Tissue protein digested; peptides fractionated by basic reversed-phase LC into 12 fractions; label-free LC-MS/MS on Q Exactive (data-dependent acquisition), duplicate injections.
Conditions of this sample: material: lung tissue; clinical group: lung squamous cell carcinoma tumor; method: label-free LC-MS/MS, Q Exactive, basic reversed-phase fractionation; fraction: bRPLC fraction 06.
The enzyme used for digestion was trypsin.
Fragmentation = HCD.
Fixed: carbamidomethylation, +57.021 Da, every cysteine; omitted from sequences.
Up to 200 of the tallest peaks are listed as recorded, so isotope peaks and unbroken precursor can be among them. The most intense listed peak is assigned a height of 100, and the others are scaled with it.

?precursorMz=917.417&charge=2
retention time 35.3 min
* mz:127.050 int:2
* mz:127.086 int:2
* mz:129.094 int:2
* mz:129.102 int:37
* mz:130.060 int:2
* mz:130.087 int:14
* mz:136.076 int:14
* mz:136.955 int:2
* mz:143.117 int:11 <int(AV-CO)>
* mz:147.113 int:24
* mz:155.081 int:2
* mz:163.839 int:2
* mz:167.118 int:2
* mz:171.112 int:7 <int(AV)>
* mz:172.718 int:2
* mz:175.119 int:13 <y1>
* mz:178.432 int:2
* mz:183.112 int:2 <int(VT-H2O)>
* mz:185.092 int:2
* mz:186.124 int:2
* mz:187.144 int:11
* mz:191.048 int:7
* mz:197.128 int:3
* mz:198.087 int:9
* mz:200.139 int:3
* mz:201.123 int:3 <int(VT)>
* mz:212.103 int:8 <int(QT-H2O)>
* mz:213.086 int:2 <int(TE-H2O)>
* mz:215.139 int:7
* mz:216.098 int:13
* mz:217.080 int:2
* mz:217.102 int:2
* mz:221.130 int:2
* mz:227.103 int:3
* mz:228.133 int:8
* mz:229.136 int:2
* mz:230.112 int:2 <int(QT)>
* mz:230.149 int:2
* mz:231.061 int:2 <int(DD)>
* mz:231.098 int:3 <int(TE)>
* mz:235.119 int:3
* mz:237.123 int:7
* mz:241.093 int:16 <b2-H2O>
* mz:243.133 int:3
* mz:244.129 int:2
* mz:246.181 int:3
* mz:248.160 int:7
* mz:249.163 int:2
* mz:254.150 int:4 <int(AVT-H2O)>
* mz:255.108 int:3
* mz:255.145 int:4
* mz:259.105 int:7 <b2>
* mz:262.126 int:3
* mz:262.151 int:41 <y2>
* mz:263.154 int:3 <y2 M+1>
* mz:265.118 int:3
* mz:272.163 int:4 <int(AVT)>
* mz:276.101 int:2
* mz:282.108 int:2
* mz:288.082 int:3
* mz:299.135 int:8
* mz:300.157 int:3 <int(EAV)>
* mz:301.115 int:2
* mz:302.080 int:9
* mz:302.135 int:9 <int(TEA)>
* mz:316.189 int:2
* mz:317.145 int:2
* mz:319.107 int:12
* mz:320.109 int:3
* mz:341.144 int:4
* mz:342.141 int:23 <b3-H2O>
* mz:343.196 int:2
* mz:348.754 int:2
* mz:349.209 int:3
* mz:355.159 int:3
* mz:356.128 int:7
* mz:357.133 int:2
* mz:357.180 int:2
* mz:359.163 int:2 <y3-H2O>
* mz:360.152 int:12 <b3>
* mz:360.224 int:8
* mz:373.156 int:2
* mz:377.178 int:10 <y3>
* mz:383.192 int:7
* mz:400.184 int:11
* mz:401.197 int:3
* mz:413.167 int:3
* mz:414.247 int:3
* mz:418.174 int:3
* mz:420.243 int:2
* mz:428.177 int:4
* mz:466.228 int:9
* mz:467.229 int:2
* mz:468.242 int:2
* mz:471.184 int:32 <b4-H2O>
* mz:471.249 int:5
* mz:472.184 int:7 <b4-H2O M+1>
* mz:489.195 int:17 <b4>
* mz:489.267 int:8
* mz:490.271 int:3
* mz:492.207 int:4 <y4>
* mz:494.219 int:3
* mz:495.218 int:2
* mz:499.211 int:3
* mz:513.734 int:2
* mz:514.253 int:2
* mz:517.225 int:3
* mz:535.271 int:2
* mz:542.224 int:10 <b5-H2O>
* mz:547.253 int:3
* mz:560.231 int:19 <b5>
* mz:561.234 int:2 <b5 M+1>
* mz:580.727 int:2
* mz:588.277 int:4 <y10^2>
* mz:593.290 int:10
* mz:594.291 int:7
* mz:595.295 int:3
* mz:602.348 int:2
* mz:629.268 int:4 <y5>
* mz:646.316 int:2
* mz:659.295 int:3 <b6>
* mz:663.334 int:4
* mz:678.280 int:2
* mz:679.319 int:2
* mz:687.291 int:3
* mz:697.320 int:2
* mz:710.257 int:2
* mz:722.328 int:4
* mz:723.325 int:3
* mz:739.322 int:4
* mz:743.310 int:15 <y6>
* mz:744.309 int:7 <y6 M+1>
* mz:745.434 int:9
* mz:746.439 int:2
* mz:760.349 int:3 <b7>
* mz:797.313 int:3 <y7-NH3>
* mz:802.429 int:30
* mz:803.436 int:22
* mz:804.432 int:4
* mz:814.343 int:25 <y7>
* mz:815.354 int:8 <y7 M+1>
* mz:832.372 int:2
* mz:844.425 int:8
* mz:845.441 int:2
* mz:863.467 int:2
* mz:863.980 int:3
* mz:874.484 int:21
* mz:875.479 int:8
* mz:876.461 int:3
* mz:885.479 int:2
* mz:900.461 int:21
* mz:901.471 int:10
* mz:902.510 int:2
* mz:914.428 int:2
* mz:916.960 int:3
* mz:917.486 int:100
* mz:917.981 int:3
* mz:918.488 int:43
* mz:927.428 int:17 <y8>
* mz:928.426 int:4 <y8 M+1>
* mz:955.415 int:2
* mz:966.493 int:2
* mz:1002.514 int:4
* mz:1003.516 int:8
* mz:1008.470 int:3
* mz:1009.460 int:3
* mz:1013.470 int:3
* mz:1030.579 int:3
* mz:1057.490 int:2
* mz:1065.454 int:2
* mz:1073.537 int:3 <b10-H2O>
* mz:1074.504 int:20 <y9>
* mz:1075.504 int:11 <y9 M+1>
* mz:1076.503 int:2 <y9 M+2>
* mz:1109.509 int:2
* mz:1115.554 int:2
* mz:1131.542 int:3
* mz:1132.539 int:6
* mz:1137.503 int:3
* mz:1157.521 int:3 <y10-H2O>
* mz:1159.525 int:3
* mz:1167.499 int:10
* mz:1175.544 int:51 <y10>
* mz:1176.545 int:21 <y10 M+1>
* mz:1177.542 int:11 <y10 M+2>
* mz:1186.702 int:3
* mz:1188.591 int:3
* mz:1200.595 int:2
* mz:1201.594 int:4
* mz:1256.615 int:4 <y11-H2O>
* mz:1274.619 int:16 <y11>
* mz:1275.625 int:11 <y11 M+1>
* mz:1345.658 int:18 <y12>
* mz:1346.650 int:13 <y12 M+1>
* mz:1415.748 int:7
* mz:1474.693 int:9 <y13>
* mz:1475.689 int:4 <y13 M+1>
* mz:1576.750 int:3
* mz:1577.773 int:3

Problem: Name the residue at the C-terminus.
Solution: It is arginine (R).

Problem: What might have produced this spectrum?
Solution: (carb)-SQTEAVTFLANHDDSR
Estimated confidence: fairly high, 90%

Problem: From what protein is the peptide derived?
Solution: Polymerase delta-interacting protein 2 (POLDIP2, Q9Y2S7), residues 150 to 165.

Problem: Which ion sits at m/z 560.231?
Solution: The ion b5 gives the peak at m/z 560.231; it corresponds to the first 5 residues (SQTEA), charge 1+.